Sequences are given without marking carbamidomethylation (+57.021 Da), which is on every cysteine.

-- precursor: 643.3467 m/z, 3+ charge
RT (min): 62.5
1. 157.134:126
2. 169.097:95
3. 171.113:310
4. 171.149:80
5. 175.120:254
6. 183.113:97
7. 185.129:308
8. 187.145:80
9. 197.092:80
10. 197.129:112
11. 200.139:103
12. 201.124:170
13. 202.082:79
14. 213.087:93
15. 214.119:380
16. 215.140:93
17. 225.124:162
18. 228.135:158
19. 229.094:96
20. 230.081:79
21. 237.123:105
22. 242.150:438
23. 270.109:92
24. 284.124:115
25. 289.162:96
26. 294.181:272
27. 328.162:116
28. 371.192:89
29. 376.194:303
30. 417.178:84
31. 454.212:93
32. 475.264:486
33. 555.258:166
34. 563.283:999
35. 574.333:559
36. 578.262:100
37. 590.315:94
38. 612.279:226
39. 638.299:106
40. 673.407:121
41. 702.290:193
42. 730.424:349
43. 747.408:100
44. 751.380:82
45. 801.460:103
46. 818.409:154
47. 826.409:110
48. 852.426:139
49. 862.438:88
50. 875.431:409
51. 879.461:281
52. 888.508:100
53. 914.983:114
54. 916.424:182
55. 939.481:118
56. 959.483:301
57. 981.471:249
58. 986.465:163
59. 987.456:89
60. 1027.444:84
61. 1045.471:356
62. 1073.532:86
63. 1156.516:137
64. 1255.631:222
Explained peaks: y(1) (175.120), y(3) (289.162), y(4) (376.194), y(5) (475.264), y(6) (574.333), y(7) (673.407), y(8) (730.424), y(9) (801.460), y(18)^2 (879.461), y(19)^2 (914.983), b(2) (171.113), b(3) (242.150), b(8) (826.409), b(13) (1255.631), SGG internal (202.082), AGV internal (228.135)
Likeliest peptide: VAASDRPELTSAGVVVSGGR, 0.99
Modifications: none
Chemical formula: C80H138N26O29
Precursor mass error: +3.1 ppm
Backbone bonds with an ion: 12 of 19
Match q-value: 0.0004
Neutral mass: 1927.018 Da

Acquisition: Protease used: trypsin. Note that the instrument was Q Exactive.